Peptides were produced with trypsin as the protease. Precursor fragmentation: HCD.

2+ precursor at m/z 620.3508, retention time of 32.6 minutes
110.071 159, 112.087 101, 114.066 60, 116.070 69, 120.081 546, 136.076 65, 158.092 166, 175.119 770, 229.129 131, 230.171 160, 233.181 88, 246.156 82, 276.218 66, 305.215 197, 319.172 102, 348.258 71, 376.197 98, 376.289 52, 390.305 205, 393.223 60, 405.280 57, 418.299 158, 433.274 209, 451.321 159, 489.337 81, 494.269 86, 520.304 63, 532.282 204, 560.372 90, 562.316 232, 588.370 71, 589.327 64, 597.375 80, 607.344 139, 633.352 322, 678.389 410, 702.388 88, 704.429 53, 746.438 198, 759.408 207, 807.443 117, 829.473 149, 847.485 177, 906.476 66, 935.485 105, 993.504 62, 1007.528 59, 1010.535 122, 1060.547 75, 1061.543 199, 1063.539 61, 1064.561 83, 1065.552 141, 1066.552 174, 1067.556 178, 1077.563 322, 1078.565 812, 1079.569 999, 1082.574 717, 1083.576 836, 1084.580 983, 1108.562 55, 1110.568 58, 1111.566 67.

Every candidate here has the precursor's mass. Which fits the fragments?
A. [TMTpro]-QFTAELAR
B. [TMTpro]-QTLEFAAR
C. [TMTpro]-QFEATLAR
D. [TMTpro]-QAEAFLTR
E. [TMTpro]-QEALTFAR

Final answer: E, [TMTpro]-QEALTFAR. Series b and y, matched ions: 4 for A, 4 for B, 4 for C, 4 for D and 11 for E.

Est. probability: 90%
Fragment assignments:
175.119 y1+
246.156 y2+
393.223 y3+
494.269 y4+
678.389 y6+
807.443 y7+
433.274 b1+
562.316 b2+
633.352 b3+
746.438 b4+
847.485 b5+
158.092 y1-NH3+
229.129 y2-NH3+
376.197 y3-NH3+
829.473 b5-H2O+
405.280 a1+
112.087 Imm-R-NH3
120.081 Imm-F
305.215 whole tag
Likely interfering peptide: [TMTpro]-QSSATSSFGGLGGGSVR, 3+, precursor 620.32. Ions: b2+ 520.304, y6+ 532.282, y8+ 702.388, y9+ 759.408, y10+ 906.476, y11+ 993.504